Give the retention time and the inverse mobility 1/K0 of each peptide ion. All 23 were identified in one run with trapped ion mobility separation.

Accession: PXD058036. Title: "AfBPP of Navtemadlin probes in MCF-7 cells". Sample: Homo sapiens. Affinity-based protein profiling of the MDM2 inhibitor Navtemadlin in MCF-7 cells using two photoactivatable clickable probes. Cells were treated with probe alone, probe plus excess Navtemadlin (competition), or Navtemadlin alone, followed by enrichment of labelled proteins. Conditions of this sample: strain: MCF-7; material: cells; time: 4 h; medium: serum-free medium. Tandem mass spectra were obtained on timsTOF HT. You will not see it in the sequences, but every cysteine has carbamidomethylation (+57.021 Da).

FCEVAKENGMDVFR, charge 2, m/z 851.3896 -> 1/K0 1.082, RT 9.7 min
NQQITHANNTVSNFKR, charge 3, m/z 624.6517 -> 1/K0 0.865, RT 5.1 min
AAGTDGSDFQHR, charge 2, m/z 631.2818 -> 1/K0 0.908, RT 3.2 min
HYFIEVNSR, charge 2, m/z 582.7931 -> 1/K0 0.906, RT 7.9 min
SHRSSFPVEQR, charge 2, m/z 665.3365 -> 1/K0 0.937, RT 13.7 min
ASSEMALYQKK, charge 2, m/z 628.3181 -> 1/K0 0.926, RT 5.2 min
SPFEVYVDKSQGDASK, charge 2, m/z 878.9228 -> 1/K0 1.093, RT 8.7 min
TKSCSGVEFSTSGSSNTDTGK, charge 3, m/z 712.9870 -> 1/K0 0.870, RT 5.0 min
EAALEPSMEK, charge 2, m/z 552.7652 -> 1/K0 0.861, RT 6.6 min
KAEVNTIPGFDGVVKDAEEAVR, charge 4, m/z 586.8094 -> 1/K0 0.892, RT 16.0 min
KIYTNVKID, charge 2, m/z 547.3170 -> 1/K0 0.854, RT 7.3 min
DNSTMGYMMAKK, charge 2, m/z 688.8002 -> 1/K0 0.970, RT 7.5 min
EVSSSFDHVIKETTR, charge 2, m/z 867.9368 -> 1/K0 1.066, RT 8.7 min
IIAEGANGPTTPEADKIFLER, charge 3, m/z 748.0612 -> 1/K0 0.891, RT 13.3 min
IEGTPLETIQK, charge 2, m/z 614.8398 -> 1/K0 0.878, RT 9.4 min
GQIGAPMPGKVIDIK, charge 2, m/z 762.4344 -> 1/K0 1.060, RT 9.9 min
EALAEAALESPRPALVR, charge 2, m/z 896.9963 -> 1/K0 1.176, RT 12.2 min
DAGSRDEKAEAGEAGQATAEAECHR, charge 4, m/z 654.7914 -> 1/K0 0.889, RT 4.8 min
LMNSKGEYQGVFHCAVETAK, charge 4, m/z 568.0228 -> 1/K0 0.871, RT 9.6 min
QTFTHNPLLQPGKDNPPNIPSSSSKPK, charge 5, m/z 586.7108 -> 1/K0 0.900, RT 9.3 min
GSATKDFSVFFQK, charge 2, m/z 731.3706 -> 1/K0 0.998, RT 12.2 min
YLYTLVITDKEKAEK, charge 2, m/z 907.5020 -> 1/K0 1.175, RT 9.7 min
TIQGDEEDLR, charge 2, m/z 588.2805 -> 1/K0 0.885, RT 5.9 min